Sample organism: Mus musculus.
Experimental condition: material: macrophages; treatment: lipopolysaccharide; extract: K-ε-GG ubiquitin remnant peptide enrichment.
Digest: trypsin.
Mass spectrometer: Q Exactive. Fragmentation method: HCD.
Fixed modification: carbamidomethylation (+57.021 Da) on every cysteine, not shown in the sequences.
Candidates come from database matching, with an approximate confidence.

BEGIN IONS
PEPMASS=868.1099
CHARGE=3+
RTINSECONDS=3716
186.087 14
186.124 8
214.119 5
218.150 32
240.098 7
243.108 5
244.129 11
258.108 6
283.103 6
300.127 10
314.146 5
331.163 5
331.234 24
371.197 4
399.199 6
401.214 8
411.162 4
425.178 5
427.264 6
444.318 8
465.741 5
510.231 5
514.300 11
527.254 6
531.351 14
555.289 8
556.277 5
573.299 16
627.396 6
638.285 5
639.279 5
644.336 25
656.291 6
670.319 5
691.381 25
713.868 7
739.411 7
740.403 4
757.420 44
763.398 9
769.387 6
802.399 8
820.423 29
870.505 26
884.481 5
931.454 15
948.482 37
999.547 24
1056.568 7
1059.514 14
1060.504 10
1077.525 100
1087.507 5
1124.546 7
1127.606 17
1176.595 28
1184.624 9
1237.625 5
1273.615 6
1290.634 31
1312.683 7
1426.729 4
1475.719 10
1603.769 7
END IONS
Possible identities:
1. SGVSK[GG]AILEGAGQNVEQECSLLAK, firm
Chemical formula: C108H184N32O40S
Theoretical neutral mass: 2601.3068 Da
Mass error: +0.4 ppm
Share of listed intensity explained: 87%
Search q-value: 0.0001
From protein: Protein mono-ADP-ribosyltransferase PARP14 (Parp14, Q2EMV9)
Position in protein: 1267-1290
Protein's organism: Mus musculus
Measured neutral mass: 2601.308 Da
Marked peaks: 1077.525 is y9 | 757.420 is b7 | 948.482 is y8 | 218.150 is y2 | 1290.634 is y11 | 820.423 is y7 | 1176.595 is y10 | 870.505 is b8 | 691.381 is y6 | 644.336 is b6 | 331.234 is y3 | 999.547 is b9 | 1127.606 is b11 | 573.299 is b5 | 931.454 is y8-NH3 | 531.351 is y5 | 1059.514 is y9-H2O | 186.087 is GQ internal | 244.129 is b3 | 514.300 is SK[GG]AI internal | 1060.504 is y9-NH3 | 1475.719 is y13 | 1184.624 is b12 | 763.398 is b15(2+) | 186.124 is NV-CO internal | 401.214 is SK[GG]A internal | 555.289 is b5-H2O | 444.318 is y4 | 1056.568 is b10 | 240.098 is EQ-H2O internal | 739.411 is b7-H2O | 1312.683 is b13 | 713.868 is b14(2+) | 1603.769 is y15 | 258.108 is EQ internal | 1273.615 is y11-NH3 | 427.264 is K[GG]AI internal | 399.199 is GQNV internal | 314.146 is GAGQ internal | 465.741 is y8-H2O(2+) | 214.119 is NV internal | 331.163 is b4 | 556.277 is b5-NH3 | 243.108 is QN internal | 1426.729 is b14